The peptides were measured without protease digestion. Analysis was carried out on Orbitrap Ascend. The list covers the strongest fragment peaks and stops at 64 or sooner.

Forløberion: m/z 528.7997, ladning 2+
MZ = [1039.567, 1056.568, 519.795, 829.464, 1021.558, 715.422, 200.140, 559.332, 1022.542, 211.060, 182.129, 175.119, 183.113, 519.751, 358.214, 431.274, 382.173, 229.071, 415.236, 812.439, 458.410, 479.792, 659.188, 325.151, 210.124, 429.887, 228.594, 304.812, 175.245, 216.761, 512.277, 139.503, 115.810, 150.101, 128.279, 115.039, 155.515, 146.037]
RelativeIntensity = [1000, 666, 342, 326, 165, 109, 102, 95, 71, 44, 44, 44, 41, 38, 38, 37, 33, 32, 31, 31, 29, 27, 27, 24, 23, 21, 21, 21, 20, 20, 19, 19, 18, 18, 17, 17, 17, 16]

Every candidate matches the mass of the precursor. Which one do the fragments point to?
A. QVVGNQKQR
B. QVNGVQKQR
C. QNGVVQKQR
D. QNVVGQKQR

Choice B, QVNGVQKQR. The b and y ion matches total 5 for A, 7 for B, 3 for C and 5 for D.

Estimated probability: 0.99
Fragment matches: 519.80 is p-H2O^2, 829.46 is y7, 715.42 is y6, 200.14 is a2, 559.33 is y4, 175.12 is y1, 358.21 is y6^2, 431.27 is y3, 382.17 is b4-NH3, 415.24 is y7^2, 812.44 is y7-NH3, 325.15 is b3-NH3, 210.12 is b2-H2O